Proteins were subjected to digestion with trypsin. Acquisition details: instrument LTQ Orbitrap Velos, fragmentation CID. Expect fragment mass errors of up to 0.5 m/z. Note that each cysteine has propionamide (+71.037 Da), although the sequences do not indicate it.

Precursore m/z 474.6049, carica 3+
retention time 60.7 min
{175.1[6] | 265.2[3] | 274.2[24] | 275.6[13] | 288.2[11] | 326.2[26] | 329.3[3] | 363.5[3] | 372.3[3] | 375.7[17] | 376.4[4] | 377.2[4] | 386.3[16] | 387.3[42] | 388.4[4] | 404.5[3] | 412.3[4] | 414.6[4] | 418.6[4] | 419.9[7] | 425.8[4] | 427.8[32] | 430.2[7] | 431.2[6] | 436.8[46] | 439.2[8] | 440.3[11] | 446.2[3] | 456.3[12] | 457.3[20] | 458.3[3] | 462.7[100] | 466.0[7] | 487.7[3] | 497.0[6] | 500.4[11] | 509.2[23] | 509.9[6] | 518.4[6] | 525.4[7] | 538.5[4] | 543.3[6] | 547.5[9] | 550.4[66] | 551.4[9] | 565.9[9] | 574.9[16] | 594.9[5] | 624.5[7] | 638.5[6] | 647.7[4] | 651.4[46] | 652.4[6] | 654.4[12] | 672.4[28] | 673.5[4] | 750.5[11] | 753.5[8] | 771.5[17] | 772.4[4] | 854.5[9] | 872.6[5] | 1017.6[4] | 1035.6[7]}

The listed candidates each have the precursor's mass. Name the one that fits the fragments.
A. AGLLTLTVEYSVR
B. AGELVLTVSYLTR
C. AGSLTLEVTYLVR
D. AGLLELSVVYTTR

Best fit: C
Ion matches (b and y): 5 for A, 3 for B, 20 for C and 3 for D.

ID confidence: 0.99
Interpreted peaks: 175.1 [y1] | 274.2 [y2] | 387.3 [y3] | 550.4 [y4] | 651.4 [y5] | 326.2 [y5 2+] | 750.5 [y6] | 375.7 [y6 2+] | 440.3 [y7 2+] | 497.0 [y8 2+] | 547.5 [y9 2+] | 647.7 [y11 2+] | 329.3 [b4] | 430.2 [b5] | 543.3 [b6] | 672.4 [b7] | 771.5 [b8] | 386.3 [b8 2+] | 872.6 [b9] | 436.8 [b9 2+] | 1035.6 [b10] | 518.4 [b10 2+] | 574.9 [b11 2+] | 624.5 [b12 2+] | 412.3 [b5-H2O] | 525.4 [b6-H2O] | 654.4 [b7-H2O] | 753.5 [b8-H2O] | 854.5 [b9-H2O] | 427.8 [b9-H2O 2+] | 509.2 [b10-H2O 2+] | 565.9 [b11-H2O 2+] | 388.4 [y3 isotope] | 551.4 [y4 isotope] | 652.4 [y5 isotope] | 673.5 [b7 isotope] | 772.4 [b8 isotope]